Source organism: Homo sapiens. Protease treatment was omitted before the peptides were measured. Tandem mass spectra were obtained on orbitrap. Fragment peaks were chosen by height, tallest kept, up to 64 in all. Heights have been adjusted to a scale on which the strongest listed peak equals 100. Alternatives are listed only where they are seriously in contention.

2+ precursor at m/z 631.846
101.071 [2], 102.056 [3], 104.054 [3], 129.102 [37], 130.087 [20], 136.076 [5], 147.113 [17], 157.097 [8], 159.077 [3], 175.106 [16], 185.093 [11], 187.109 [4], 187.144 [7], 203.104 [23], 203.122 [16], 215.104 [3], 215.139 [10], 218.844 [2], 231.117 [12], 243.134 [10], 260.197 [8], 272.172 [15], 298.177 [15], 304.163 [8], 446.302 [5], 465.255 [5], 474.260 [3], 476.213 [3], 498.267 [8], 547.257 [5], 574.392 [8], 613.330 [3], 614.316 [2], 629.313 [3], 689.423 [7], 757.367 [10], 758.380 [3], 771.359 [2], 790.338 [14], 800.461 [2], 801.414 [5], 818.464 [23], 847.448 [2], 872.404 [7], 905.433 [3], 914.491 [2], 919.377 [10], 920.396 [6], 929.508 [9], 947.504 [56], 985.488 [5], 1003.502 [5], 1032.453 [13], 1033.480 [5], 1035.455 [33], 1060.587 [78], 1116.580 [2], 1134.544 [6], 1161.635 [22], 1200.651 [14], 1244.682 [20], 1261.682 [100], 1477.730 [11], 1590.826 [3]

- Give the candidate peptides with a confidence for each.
  1) TTIEEDKSVLK (prob. 0.99)

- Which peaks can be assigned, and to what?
  1060.587 = y9+, 947.504 = y8+, 129.102 = y1-H2O+, 818.464 = y7+, 203.104 = b2+, 1161.635 = y10+, 130.087 = y1-NH3+, 147.113 = y1+, 175.106 = a2+, 298.177 = b3-H2O+, 185.093 = b2-H2O+, 215.139 = int TI, 243.134 = int IE, 929.508 = y8-H2O+, 574.392 = y5+, 260.197 = y2+, 689.423 = y6+, 187.144 = int TI-CO, 446.302 = y4+, 1003.502 = b9+, 465.255 = y8-H2O++, 985.488 = b9-H2O+, 187.109 = int SV, 102.056 = imm(E), 474.260 = y8++, 800.461 = y7-H2O+, 1116.580 = b10+

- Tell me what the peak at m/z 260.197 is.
  The peak at m/z 260.197 is the ion y2+, which here means the last 2 residues (LK), charge 1+.

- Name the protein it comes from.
  Actin-histidine N-methyltransferase (SETD3, Q86TU7), residues 443 to 453.